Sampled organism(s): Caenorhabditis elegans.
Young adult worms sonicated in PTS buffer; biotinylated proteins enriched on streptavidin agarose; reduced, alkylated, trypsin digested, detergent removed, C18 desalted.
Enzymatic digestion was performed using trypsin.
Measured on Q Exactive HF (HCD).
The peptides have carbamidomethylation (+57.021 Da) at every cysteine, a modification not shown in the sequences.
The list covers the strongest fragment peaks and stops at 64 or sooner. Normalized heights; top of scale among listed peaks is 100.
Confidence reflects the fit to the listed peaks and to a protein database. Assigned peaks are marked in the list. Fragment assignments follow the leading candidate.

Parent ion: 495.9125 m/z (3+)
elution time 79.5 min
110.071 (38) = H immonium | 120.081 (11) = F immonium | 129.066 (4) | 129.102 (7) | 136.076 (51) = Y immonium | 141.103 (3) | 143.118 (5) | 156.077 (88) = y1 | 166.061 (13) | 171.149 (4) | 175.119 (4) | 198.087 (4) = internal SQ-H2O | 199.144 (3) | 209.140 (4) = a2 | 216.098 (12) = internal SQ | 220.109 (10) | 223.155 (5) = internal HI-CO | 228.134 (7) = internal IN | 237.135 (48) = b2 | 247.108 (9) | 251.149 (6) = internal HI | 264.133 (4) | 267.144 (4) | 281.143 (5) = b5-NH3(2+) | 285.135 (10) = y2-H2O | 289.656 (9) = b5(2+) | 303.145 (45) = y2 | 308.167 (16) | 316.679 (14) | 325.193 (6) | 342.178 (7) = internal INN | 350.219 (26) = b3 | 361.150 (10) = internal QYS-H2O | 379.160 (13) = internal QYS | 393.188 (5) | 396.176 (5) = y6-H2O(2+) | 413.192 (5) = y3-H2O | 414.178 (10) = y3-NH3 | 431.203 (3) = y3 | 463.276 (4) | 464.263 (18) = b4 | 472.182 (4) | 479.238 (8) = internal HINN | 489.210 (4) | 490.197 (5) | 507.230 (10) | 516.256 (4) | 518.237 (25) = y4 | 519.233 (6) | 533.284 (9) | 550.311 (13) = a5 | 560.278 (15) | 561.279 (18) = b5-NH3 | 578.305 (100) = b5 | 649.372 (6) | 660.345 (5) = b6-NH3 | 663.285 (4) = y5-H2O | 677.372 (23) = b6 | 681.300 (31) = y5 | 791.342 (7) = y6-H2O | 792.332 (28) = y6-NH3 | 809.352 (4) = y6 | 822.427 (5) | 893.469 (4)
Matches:
1. VHINNVQYSQFH: 99%
PTMs: none
Monoisotopic mass: 1484.7161 Da
Matched intensity: 79%
Cleavages seen: 10 of 11
Precursor neutral mass: 1484.716 Da